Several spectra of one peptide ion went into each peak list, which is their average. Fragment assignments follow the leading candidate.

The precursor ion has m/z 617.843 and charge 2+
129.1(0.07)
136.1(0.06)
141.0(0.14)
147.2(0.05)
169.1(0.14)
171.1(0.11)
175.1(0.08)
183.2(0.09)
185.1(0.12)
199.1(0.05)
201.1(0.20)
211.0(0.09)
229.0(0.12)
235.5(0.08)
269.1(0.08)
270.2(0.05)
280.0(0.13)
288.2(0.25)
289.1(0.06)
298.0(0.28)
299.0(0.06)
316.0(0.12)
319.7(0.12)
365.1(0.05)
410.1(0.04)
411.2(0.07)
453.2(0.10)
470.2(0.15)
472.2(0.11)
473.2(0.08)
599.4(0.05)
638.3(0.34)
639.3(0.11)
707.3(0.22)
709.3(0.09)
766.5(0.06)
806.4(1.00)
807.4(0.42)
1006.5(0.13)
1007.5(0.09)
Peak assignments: 175.1 = y1, 201.1 = a2, 211.0 = b2-18, 229.0 = b2, 288.2 = a3, 298.0 = b3-18, 316.0 = b3, 319.7 = y6^2+, 411.2 = b4-18, 453.2 = y4-17, 470.2 = y4, 638.3 = y6, 639.3 = y6 iso1, 709.3 = y7, 806.4 = y8, 807.4 = y8 iso1, 1006.5 = y10, 1007.5 = y10 iso1
Likeliest peptide: EVSLPAPAPPTR (99%)
Modifications: none | Monoisotopic mass: 1233.6717 Da | Intensity explained: 67% | Bond coverage: 7 of 11 | Order taken from the database: E1-V2, P7-A8, P9-T11

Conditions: Sample from Zea mays. The fragments were produced by HCD. Fragment m/z values are accurate only to about 0.5.